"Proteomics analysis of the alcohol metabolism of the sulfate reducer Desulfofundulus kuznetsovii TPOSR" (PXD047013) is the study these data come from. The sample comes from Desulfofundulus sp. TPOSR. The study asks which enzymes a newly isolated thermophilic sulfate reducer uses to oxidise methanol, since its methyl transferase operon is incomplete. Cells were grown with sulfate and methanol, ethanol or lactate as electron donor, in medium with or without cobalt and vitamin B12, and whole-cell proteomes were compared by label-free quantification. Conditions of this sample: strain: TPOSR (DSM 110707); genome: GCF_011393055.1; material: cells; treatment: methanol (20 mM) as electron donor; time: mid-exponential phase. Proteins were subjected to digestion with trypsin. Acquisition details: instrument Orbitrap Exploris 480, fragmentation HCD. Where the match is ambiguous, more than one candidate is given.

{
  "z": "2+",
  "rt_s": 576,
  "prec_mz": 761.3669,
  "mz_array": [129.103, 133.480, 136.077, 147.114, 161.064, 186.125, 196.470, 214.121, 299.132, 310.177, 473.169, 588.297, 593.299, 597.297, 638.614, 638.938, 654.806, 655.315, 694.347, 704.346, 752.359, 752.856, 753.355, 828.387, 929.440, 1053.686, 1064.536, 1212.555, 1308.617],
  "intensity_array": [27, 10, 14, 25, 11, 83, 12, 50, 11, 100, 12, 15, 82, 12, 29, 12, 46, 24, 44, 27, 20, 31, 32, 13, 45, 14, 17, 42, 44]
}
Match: NVDENQKTPADYK 99%
Modifications: none
Calculated mass: 1520.7107 Da
Precursor mass error: +5.6 ppm
Backbone bonds with an ion: 8 of 12
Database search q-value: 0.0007
From protein: Thioredoxin (SAMN02745219_02295, A0A1M6IDZ2)
Position in protein: 80-92
Precursor neutral mass: 1520.719 Da
Residues whose order the peaks leave open: N5-K7, P9-D11
Identified fragments:
y1-H2O: 129.10
imm(Y): 136.08
y1: 147.11
a2: 186.13
b2: 214.12
y2: 310.18
y10-H2O^2+: 588.30
y5: 593.30
y10^2+: 597.30
y11^2+: 654.81
y6: 694.35
y12^2+: 704.35
precursor-H2O^2+: 752.36
precursor-NH3^2+: 752.86
precursor-NH3^2+ isotope: 753.36
b7: 828.39
b8: 929.44
y9: 1064.54
b11: 1212.56
y11: 1308.62